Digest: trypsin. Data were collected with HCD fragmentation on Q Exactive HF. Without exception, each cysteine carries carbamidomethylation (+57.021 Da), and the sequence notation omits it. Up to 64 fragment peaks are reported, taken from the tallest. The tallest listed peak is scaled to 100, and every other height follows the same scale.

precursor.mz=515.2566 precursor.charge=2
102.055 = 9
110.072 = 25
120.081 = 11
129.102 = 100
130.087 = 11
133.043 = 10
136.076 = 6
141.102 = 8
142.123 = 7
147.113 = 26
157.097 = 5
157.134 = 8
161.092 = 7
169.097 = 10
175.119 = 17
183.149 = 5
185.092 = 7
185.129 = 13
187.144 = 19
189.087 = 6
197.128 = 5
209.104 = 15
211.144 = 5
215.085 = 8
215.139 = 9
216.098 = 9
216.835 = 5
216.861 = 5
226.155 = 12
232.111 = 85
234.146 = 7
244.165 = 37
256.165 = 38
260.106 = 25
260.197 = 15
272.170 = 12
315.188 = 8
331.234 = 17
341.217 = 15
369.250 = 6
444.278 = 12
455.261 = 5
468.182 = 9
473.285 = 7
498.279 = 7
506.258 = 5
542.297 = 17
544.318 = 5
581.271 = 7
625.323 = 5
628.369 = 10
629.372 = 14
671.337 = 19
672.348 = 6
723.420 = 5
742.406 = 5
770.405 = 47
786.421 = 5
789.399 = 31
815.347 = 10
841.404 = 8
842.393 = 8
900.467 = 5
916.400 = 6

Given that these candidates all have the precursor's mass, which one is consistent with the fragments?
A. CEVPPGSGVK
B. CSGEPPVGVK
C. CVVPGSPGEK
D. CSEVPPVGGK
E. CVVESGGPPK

Option E. Ion matches (b and y): 2 for A, 1 for B, 4 for C, 1 for D and 8 for E.

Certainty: confident, 99%
Peak labels: {"y1+": 147.11, "y2+": 244.17, "y3+": 341.22, "y5+": 455.26, "y6+": 542.30, "y7+": 671.34, "y8+": 770.41, "b2+": 260.11, "y1-H2O+": 129.10, "y1-NH3+": 130.09, "y2-H2O+": 226.16, "a1+": 133.04, "a2+": 232.11, "imm(E)": 102.06}